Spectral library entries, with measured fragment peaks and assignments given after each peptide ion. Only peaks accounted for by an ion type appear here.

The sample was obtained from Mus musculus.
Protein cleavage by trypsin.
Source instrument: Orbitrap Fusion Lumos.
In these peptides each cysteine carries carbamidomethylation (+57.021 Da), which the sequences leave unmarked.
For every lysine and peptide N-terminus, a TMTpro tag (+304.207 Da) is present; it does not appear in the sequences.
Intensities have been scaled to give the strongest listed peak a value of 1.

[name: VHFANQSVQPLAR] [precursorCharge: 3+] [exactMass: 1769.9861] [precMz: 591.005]
# M/Z  Intensity  Annotation
101.071  0.128  Imm-Q
110.072  0.987  Imm-H
120.081  0.897  Imm-F
158.093  0.059  y1-NH3+
175.120  0.281  y1+
183.150  0.059  int PL-CO
211.145  0.067  int PL
229.131  0.058  y2-NH3+
243.110  0.043  int NQ
271.176  0.726  b2++
282.182  0.038  int PLA
285.135  0.047  int HF
305.214  0.158  cleaved tag
344.710  0.212  b3++
376.292  0.208  a1+
380.228  0.163  b4++
404.285  1.000  b1+
437.253  0.102  b5++
439.268  0.142  y4-NH3+
456.296  0.332  y4+
501.278  0.044  b6++
513.352  0.133  a2+
535.790  0.063  b7-H2O++
541.344  0.746  b2+
567.330  0.097  y5-NH3+
584.354  0.170  y5+
660.415  0.054  a3+
683.419  0.176  y6+
688.416  0.088  b3+
759.443  0.048  b4+
770.453  0.337  y7+
881.497  0.075  y8-NH3+
898.517  0.114  y8+
995.539  0.079  y9-NH3+
1012.561  0.200  y9+
1066.574  0.045  y10-NH3+
1083.593  0.185  y10+
1230.677  0.061  y11+
Reliability: 0.99

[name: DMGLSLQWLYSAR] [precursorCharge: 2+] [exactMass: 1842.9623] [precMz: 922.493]
# M/Z  Intensity  Annotation
101.072  0.114  Imm-Q
136.076  0.161  Imm-Y
158.092  0.078  y1-NH3+
159.092  0.359  Imm-W
175.120  0.406  y1+
229.131  0.085  y2-NH3+
305.216  0.235  cleaved tag
329.186  0.073  int SLQ
333.190  0.104  y3+
420.242  0.293  b1+
496.251  0.102  y4+
551.283  0.120  b2+
608.306  0.186  b3+
609.342  0.134  y5+
721.392  0.275  b4+
790.421  0.187  b5-H2O+
795.419  0.190  y6+
808.418  0.297  b5+
1036.568  0.107  y8+
1049.569  0.401  b7+
1123.589  0.141  y9+
1235.636  0.078  b8+
1293.708  0.186  y11+
1424.741  1.000  y12+
1669.833  0.090  b12+
Reliability: 0.99